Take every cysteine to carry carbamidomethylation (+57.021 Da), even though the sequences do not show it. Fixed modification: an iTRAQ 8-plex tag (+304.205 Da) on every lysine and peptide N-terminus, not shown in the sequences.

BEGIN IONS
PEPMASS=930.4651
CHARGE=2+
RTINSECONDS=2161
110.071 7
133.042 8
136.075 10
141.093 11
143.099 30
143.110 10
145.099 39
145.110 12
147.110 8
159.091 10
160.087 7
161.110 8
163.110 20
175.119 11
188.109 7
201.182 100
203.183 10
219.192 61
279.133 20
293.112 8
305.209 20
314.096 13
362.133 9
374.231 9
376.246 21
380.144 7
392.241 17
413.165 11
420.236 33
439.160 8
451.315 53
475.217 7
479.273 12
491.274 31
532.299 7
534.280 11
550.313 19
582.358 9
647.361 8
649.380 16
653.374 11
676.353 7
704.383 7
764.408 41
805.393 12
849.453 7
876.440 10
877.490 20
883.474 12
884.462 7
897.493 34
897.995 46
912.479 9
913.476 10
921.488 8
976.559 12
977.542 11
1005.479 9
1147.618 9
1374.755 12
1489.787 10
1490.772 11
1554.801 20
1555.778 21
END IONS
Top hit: ADANEAESWMK (prob. 0.99)
Elemental formula: C66[13C]14H126N20[15N]2O26S
Calculated monoisotopic mass: 1858.9345 Da
Protein match: Spectrin alpha chain (C7M84_018870, A0A3R7LUE4)
Protein positions: 901-911
Neutral mass: 1858.916 Da
Specificity: one end was not made by the enzyme
Order taken from the database: A3-N4, S8-W9
Peaks accounted for: 451.315 = y1, 582.358 = y2, 376.246 = b1, 491.274 = b2, 676.353 = b4, 805.393 = b5, 876.440 = b6, 1005.479 = b7, 159.091 = immonium W, 305.209 = whole tag

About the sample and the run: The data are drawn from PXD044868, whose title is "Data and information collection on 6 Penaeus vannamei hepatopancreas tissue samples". Organism(s): Penaeus vannamei. Sample details: material: hepatopancreas; treatment: white spot syndrome virus infection; time: 12 h post infection. For digestion, trypsin was used. Measured on Q Exactive HF.